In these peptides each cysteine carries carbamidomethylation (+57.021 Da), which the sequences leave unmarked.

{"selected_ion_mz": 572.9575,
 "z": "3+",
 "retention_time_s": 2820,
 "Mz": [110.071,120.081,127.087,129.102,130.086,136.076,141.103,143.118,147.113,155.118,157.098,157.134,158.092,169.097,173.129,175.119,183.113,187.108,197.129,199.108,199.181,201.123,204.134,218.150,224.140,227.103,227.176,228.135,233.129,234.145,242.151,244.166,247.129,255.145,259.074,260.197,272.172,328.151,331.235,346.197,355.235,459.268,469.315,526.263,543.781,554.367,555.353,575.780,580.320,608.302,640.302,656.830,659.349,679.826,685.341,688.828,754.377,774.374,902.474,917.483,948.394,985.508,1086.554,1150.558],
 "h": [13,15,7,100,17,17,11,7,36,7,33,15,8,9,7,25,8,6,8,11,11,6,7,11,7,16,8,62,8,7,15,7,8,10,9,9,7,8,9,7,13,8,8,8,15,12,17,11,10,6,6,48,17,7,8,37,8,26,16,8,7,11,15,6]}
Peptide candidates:
1. GVALPETM[Oxidation]KDAENLGR, probability 99%
Theoretical neutral mass: 1715.8512 Da
Intensity explained: 51%
Measured neutral mass: 1715.851 Da
Order not fixed by the main ion series: G1-V2, T7-M8, A11-E12, N13-G15
Annotation:
a_2	129.102
b_2	157.098
y_1-NH3	158.092
y_1	175.119
b_3	228.135
PET internal	328.151
y_4	459.268
y_10-CH4SO^2	543.781
y_10^2	575.780
y_11-CH4SO^2	608.302
y_11^2	640.302
y_12-CH4SO^2	656.830
y_6	659.349
y_12-H2O^2	679.826
y_12^2	688.828
y_7	774.374
y_8	902.474
y_9-CH4SO	985.508
y_10-CH4SO	1086.554
y_10	1150.558

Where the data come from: Sample species: Homo sapiens. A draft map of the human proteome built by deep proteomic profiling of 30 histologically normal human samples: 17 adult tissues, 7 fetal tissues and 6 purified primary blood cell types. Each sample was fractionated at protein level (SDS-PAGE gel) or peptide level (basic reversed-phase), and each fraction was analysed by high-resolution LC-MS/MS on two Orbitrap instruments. Recorded for this sample: clinical group: histologically normal; time: adult; material: liver; extract: SDS-PAGE gel protein fractionation; method: gel fractionation, LTQ Orbitrap Elite; fraction: 01. The protein sample was treated with trypsin for digestion. Dissociation method: HCD.